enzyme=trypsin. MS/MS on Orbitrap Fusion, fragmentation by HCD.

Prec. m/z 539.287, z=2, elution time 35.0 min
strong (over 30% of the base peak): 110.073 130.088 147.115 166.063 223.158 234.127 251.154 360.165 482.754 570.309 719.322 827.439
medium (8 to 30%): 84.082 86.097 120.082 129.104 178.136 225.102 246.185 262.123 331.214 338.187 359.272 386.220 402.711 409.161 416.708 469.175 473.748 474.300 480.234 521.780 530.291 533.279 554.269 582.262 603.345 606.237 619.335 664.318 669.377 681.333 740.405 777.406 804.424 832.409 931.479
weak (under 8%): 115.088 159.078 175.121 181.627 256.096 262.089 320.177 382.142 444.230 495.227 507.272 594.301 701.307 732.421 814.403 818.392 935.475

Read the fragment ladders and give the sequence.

The 2+ precursor ion, m/z 539.287, has neutral mass 1076.559 Da.

From the C-terminus, the y series, with water plus one proton (19.018) as its origin:
y1 147.115: +128.097 = K
y2 246.185: +99.070 = V
y3 359.272: +113.087 = L/I
y4 474.300: +115.028 = D
y5 603.345: +129.045 = E
y6 740.405: +137.060 = H
y7 827.439: +87.034 = S
Intact peptide (MH+) less the final y ion: 250.13 = maybe H + L/I; order not shown

Series: b; read from: N-terminus; start: a proton (1.007):
b2 251.154: +250.147 = maybe H + L/I; order not shown
b3 338.187: +87.033 = S
b 719.322: +381.135 = an unread stretch
b 832.409: +113.087 = L/I
b 931.479: +99.070 = V
What is left from the last b ion to MH+ less water: 128.08 = K

Result: <250.147>SHEDLVK, incomplete where a mass is shown. Leu and Ile weigh the same, so both are written L.

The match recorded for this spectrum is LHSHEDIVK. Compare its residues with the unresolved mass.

LH weighs 250.143, for the gap of 250.147.
The whole peptide comes to 1076.561 Da, against 1076.559 measured.

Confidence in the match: 99%
Annotation: 84.082 Imm-K-17; 86.097 Imm-L/I; 110.073 Imm-H; 129.104 y1-18; 130.088 y1-17; 147.115 y1; 223.158 a2; 225.102 HS internal; 246.185 y2; 251.154 b2; 320.177 b3-18; 338.187 b3; 359.272 y3; 360.165 b6^2; 382.142 HED internal; 416.708 b7^2; 469.175 SHED internal; 473.748 y8-18^2; 474.300 y4; 482.754 y8^2; 495.227 HEDI internal; 530.291 precursor-18^2; 603.345 y5; 701.307 b6-18; 719.322 b6; 740.405 y6; 814.403 b7-18; 827.439 y7; 832.409 b7; 931.479 b8